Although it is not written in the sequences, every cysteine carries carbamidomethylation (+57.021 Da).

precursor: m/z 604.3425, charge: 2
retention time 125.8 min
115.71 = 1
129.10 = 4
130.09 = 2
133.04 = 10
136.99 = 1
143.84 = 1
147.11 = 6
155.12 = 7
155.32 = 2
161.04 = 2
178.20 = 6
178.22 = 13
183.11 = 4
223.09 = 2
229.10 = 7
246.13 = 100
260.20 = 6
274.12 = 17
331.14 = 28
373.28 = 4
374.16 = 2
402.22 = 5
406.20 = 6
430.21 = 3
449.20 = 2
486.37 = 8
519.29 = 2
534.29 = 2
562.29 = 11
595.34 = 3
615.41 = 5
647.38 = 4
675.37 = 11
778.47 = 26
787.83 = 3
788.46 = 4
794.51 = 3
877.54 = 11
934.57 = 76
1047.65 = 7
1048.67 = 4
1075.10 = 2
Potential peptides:
* CLGVYELLLK (0.99)
Mods: only the fixed ones
Bond coverage: 9 of 9
Precursor neutral mass: 1206.670 Da
Order not fixed by the main ion series: none
Assigned peaks: 129.10 [y(1)-H2O] | 130.09 [y(1)-NH3] | 133.04 [a(1)] | 147.11 [y(1)] | 246.13 [a(2)] | 260.20 [y(2)] | 274.12 [b(2)] | 331.14 [b(3)] | 373.28 [y(3)] | 402.22 [a(4)] | 406.20 [internal YEL] | 430.21 [b(4)] | 449.20 [internal GVYE] | 486.37 [y(4)] | 519.29 [internal YELL] | 595.34 [parent-H2O++] | 615.41 [y(5)] | 778.47 [y(6)] | 877.54 [y(7)] | 934.57 [y(8)] | 1047.65 [y(9)]

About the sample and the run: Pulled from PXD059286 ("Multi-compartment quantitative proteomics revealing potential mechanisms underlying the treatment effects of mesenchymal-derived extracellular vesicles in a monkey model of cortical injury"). Sample from Macaca mulatta. Experimental condition: material: depleted plasma; health: cortical injury of primary motor cortex; time: 14 days after injury (before second infusion). Enzymatic digestion was performed using trypsin. Recorded with HCD fragmentation (instrument: Orbitrap Fusion Lumos).